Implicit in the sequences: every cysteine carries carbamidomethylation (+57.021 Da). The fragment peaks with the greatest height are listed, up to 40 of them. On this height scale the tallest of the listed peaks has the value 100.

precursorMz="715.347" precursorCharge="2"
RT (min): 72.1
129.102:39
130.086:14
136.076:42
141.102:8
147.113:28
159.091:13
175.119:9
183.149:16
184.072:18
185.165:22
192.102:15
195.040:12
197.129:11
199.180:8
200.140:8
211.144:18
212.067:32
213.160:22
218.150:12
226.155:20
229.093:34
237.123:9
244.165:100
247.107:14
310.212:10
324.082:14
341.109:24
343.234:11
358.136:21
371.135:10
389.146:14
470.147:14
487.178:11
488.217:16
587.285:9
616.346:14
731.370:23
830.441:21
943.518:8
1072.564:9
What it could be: {"NNEELVN(deam)SWVPK": "secure"}
Share of listed intensity explained: 71%; Neutral mass: 1428.679 Da; Residues the ladder does not order: S8-W9
Ion assignments:
147.113,y1
244.165,y2
343.234,y3
616.346,y5
731.370,y6
830.441,y7
943.518,y8
1072.564,y9
229.093,b2
358.136,b3
487.178,b4
129.102,y1-H2O
130.086,y1-NH3
226.155,y2-H2O
212.067,b2-NH3
341.109,b3-NH3
470.147,b4-NH3
185.165,internal LV-CO
197.129,internal VP
213.160,internal LV
371.135,internal N(deam)SW-H2O
389.146,internal N(deam)SW
488.217,internal VN(deam)SW
159.091,immonium W

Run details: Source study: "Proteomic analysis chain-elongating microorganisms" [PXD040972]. A chain-elongating enrichment culture dominated by Clostridium kluyveri was grown in batch bioreactors with ethanol as the only substrate (or with added acetate or butyrate) to test whether the catabolic stoichiometry shifts, for example to direct ethanol-to-hexanoate conversion. Whole-cell shotgun proteomics compared biomass from the inoculum with samples taken at the start of later metabolic phases of the ethanol-only batch, each injected in technical replicate. The sample: organism: Clostridium kluyveri-dominated enrichment culture; material: cell pellet; medium: mineral medium. The digesting enzyme was trypsin. Fragmentation by HCD; spectra measured on Q Exactive.